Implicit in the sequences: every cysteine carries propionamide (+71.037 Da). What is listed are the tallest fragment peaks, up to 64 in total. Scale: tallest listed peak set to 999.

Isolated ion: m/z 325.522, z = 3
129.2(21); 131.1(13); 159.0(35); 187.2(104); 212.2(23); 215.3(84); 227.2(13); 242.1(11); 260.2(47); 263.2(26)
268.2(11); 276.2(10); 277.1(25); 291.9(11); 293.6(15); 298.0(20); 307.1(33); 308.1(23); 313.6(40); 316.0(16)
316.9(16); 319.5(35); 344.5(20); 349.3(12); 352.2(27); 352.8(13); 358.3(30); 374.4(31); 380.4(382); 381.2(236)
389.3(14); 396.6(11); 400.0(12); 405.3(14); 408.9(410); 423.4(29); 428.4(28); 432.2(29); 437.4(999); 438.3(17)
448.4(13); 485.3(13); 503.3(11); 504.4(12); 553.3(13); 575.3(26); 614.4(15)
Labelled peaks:
* 260.2 = y2
* 575.3 = y5
* 352.2 = y6^2
* 408.9 = y7^2
* 437.4 = y8^2
* 159.0 = b2
* 358.3 = b7^2
* 129.2 = y1-18
Peptide call: TGLKADELK
Estimated probability: 99%
PTMs: none | Chemical formula: C42H75N11O15 | Share of listed intensity explained: 52% | Backbone bonds with an ion: 5 of 8 | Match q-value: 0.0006 | Measured neutral mass: 973.544 Da

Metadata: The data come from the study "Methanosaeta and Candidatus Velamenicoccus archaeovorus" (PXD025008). The sample: run type: fraction series; organism: Methanosaeta and Candidatus Velamenicoccus archaeovorus (enrichment culture); material: cells; medium: methanogenic medium with limonene as carbon source; fraction: gel slice 02. Enzyme used for proteolysis: trypsin. The instrument was LTQ Orbitrap Velos, and the fragmentation method was CID. Fragment m/z values are accurate only to about 0.5.